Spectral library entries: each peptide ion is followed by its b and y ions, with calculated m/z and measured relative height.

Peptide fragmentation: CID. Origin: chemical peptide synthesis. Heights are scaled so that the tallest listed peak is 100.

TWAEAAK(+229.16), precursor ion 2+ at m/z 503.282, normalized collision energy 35
288.134	53	b2
359.171	41	b3
359.718	9	y5 2+
376.276	79	y1
447.313	88	y2
452.758	10	y6 2+
488.214	53	b4
518.350	55	y3
559.251	33	b5
630.288	29	b6
647.393	42	y4
718.430	100	y5

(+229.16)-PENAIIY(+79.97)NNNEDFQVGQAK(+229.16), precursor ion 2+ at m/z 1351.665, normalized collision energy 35
376.276	2	y1
447.313	11	y2
456.266	11	b2
570.308	21	b3
575.371	5	y3
632.393	43	y4
641.346	35	b4
731.461	24	y5
754.430	54	b5
859.520	11	y6
867.514	44	b6
974.954	1	y14 2+
1006.588	100	y7
1031.496	3	y15 2+
1067.014	1	y16 2+
1110.543	24	b7
1121.615	26	y8
1124.036	1	y17 2+
1188.557	2	y18 2+
1224.586	18	b8
1250.658	11	y9
1338.629	4	b9
1364.701	9	y10
1452.672	10	b10
1478.744	14	y11
1581.715	16	b11
1592.787	19	y12
1696.742	52	b12
1835.816	22	y13
1843.810	9	b13
1948.900	19	y14
1971.869	11	b14

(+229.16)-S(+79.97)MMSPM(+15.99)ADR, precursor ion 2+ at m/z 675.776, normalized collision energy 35
290.146	9	y2
361.183	9	y3
397.169	36	b1
412.175	6	y7 2+
477.696	2	y8 2+
508.218	5	y4
528.209	7	b2
605.271	100	y5
659.250	71	b3
692.303	46	y6
746.282	14	b4
823.344	21	y7
843.334	1	b5
954.384	45	y8
990.370	9	b6
1061.407	11	b7
1176.434	40	b8

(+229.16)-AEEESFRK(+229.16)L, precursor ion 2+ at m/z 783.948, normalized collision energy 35
301.207	15	b1
430.250	43	b2
440.284	13	y5 2+
489.360	40	y2
504.806	27	y6 2+
539.772	14	b7 2+
559.292	47	b3
569.327	68	y7 2+
633.848	10	y8 2+
645.461	10	y3
688.335	95	b4
718.401	100	b8 2+
792.529	13	y4
879.561	68	y5
922.436	11	b6
1008.604	49	y6
1078.537	32	b7
1137.646	38	y7
1266.689	24	y8

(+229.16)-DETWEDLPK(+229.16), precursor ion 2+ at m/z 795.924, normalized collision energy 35
345.197	8	b1
376.276	28	y1
473.328	42	y2
474.240	16	b2
575.287	7	b3
586.413	56	y3
701.440	11	y4
761.367	8	b4
830.482	6	y5
890.409	13	b5
1005.436	100	b6
1016.561	10	y6
1117.609	9	y7
1118.520	25	b7
1246.652	5	y8

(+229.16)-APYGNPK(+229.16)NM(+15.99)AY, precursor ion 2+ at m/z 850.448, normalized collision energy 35
301.207	60	b1
398.260	3	b2
484.757	3	y6 2+
514.197	1	y4
541.779	3	y7 2+
561.323	12	b3
570.289	2	y8 2+
593.853	27	b7 2+
618.345	9	b4
650.874	33	b8 2+
651.821	21	y9 2+
700.348	70	y10 2+
724.392	25	b9 2+
732.388	56	b5
759.911	67	b10 2+
829.441	2	b6
871.455	2	y5
968.507	48	y6
1082.550	7	y7
1139.572	16	y8
1186.698	7	b7
1300.741	3	b8
1302.635	4	y9
1399.688	100	y10

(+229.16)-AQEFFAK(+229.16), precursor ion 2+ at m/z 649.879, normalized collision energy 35
301.207	43	b1
376.276	44	y1
429.266	40	b2
447.313	57	y2
558.308	87	b3
594.381	64	y3
705.377	51	b4
741.450	100	y4
852.445	59	b5
870.492	54	y5
923.482	40	b6
998.551	59	y6

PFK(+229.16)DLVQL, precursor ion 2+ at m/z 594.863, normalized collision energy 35
245.128	4	b2
260.160	7	y2
359.229	9	y3
415.752	9	b5 2+
465.287	9	b6 2+
472.313	56	y4
529.316	100	b7 2+
546.337	1	y7 2+
587.340	1	y5
602.386	9	b3
717.413	11	b4
830.497	12	b5
929.566	39	b6
944.598	20	y6
1057.624	5	b7

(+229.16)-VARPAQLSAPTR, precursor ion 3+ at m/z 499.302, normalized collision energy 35
175.119	30	y1
327.218	2	b4 2+
329.239	15	b1
373.219	21	y3
400.276	13	b2
426.766	4	b6 2+
444.257	23	y4
483.308	13	b7 2+
526.824	38	b8 2+
531.289	74	y5
548.815	28	y10 2+
556.377	8	b3
562.343	6	b9 2+
584.333	25	y11 2+
610.869	15	b10 2+
644.373	49	y6
653.430	25	b4
661.393	100	b11 2+
772.431	17	y7
843.468	4	y8
852.525	2	b6
940.521	23	y9
965.609	2	b7
1123.678	8	b9

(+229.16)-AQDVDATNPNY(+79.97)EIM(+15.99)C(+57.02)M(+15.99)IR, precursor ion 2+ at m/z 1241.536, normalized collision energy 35
429.266	6	b2
435.238	1	y3
544.293	52	b3
595.269	4	y4
643.361	16	b4
742.304	5	y5
758.388	100	b5
829.425	15	b6
855.389	3	y6
862.846	2	y13 2+
920.359	4	y14 2+
930.473	23	b7
969.893	1	y15 2+
984.431	5	y7
1027.407	11	y16 2+
1044.516	55	b8
1091.436	1	y17 2+
1141.569	6	b9
1227.461	2	y8
1255.612	3	b10
1341.504	4	y9
1438.557	25	y10
1498.641	6	b11
1552.599	10	y11
1627.684	7	b12
1653.647	7	y12
1724.684	26	y13
1740.768	7	b13
1839.711	5	y14
1887.803	2	b14
1938.780	8	y15

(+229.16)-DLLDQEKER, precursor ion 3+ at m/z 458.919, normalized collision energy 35
175.119	27	y1
216.632	3	y3 2+
281.153	1	y4 2+
304.162	12	y2
345.197	38	b1
402.696	12	y6 2+
432.257	26	y3
515.780	12	y8 2+
536.298	3	b7 2+
561.299	17	y4
571.365	28	b3
600.819	100	b8 2+
686.392	45	b4
689.358	9	y5
804.385	7	y6
814.451	5	b5
943.493	5	b6